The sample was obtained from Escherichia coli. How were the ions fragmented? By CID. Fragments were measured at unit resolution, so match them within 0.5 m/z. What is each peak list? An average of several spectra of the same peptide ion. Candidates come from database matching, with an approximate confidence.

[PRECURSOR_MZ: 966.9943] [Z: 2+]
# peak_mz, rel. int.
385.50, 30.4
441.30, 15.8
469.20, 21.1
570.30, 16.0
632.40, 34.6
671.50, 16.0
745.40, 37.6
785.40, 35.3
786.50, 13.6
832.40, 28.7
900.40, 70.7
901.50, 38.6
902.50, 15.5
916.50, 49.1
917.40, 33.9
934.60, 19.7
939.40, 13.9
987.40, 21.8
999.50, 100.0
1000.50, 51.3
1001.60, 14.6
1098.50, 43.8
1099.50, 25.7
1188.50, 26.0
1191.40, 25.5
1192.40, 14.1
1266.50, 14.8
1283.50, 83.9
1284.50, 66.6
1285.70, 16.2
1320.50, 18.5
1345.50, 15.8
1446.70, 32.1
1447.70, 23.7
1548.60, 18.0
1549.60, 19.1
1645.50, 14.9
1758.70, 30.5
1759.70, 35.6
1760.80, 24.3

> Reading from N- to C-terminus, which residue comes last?
Arginine, symbol R.

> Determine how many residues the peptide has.
17 residues.

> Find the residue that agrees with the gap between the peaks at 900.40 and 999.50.
The gap equals 99.10 and corresponds to valine (V), which has a residue mass of 99.07.

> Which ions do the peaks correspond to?
y_3 +PIR at 385.50, y_5 +GQ at 570.30, y_6 +T at 671.50, y_7 +N at 785.40, y_8 +D at 900.40, y_9 +V at 999.50, y_10 +V at 1098.50, y_12 +GQ at 1283.50, y_13 +Y at 1446.70, b_8 at 934.60, b_14 at 1548.60, b_16 +PI at 1758.70, y_12-NH3 at 1266.50, b_4-H2O at 469.20, b_5-H2O at 632.40, b_8-H2O at 916.50, b_12-H2O at 1345.50, y_7 13C at 786.50, y_8 13C at 901.50, b_8-H2O 13C at 917.40, y_9 13C at 1000.50, y_10 13C at 1099.50, y_12 13C at 1284.50, y_13 13C at 1447.70, b_14 13C at 1549.60, b_16 13C at 1759.70

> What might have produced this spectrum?
EPFLYGQVVDNTGQPIR
Reliability: very high, 99%

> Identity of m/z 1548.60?
The ion b_14 gives the peak at m/z 1548.60; it corresponds to the first 14 residues (EPFLYGQVVDNTGQ), charge 1+.